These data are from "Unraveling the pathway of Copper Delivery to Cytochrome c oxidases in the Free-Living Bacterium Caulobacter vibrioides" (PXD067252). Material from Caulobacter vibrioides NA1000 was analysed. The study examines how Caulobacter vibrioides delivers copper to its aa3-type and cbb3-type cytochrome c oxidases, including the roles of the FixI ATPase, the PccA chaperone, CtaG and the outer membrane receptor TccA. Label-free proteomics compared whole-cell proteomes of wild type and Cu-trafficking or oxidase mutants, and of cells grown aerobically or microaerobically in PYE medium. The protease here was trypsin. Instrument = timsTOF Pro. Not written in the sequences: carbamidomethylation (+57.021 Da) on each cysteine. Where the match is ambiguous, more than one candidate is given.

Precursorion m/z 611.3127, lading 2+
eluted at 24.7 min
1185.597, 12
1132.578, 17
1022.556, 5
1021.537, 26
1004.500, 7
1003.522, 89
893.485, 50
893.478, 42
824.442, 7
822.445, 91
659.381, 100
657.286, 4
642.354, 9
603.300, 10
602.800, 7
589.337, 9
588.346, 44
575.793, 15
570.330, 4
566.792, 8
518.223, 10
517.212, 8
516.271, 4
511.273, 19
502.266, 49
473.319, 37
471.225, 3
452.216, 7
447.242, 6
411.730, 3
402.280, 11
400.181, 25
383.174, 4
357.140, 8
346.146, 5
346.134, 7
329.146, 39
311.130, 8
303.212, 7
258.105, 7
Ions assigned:
303.212 → y2
402.280 → y3
473.319 → y4
588.346 → y5
659.381 → y6
822.445 → y7
411.730 → y7(2+)
893.485 → y8
447.242 → y8(2+)
1021.537 → y9
511.273 → y9(2+)
575.793 → y10(2+)
329.146 → b3
400.181 → b4
570.330 → y5-H2O
642.354 → y6-NH3
1003.522 → y9-H2O
1004.500 → y9-NH3
502.266 → y9-H2O(2+)
1132.578 → y10-H2O
566.792 → y10-H2O(2+)
311.130 → b3-H2O
602.800 → p-NH3(2+)
258.105 → internal-EQ
Possible sequences:
  AEQAYADAVKR [0.99]
Modifications: none
Chemical formula: C52H84N16O18
Monoisotopic mass: 1220.6149 Da
Precursor mass error: -3.4 ppm
Explained intensity: 83%
Backbone bonds with an ion: 9 of 10
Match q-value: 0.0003
Protein match: 4-hydroxyphenylpyruvate dioxygenase (CCNA_02616, A0A0H3CB33)
Residues: 89-99
Protein's organism: Caulobacter vibrioides
Peptide ends: one end was not made by the enzyme
Order taken from the database: K10-R11